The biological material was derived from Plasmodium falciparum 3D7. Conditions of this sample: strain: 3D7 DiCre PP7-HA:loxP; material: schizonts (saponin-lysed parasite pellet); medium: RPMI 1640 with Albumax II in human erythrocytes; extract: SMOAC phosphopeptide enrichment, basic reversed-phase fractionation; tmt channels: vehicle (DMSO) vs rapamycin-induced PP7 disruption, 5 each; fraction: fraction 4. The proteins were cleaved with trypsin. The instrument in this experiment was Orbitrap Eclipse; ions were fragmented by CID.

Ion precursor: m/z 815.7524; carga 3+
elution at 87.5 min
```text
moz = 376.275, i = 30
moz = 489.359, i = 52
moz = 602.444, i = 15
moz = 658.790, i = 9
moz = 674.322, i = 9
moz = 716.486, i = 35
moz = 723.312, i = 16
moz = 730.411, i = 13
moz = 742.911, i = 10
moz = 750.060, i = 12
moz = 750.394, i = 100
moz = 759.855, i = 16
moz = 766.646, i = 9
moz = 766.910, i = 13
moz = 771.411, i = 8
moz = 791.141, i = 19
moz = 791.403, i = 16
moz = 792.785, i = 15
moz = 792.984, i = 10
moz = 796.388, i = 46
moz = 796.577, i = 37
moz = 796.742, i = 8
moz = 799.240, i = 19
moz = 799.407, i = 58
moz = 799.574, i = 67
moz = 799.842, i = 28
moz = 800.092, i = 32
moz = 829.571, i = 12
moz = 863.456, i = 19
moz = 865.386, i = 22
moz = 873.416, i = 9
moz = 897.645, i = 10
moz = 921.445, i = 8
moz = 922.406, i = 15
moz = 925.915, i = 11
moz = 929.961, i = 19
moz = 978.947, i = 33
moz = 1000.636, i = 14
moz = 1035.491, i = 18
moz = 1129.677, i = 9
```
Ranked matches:
1. [+229.1629]-AVHADAS[+79.9663]PEEEGNLNILK[+229.1629] (90%)
Calculated mass: 2444.2354 Da
Mass error: -0.0 ppm
Bond coverage: 8 of 17
Protein: THO complex subunit 2, putative (PF3D7_1249800, Q8I4T6)
Taxon: Plasmodium falciparum
Observed mass: 2444.235 Da
What each peak is: 376.275 = y1; 489.359 = y2; 602.444 = y3; 658.790 = b10 2+; 674.322 = b11-H3PO4 2+; 716.486 = y4; 723.312 = b11 2+; 742.911 = y11 2+; 759.855 = b13-H3PO4 2+; 799.842 = b13-H2O 2+; 829.571 = y5; 863.456 = b7-H3PO4; 865.386 = b14 2+; 873.416 = b15-H3PO4 2+; 922.406 = b15 2+; 929.961 = b16-H3PO4 2+; 978.947 = b16 2+; 1000.636 = y7; 1035.491 = b17 2+; 1129.677 = y8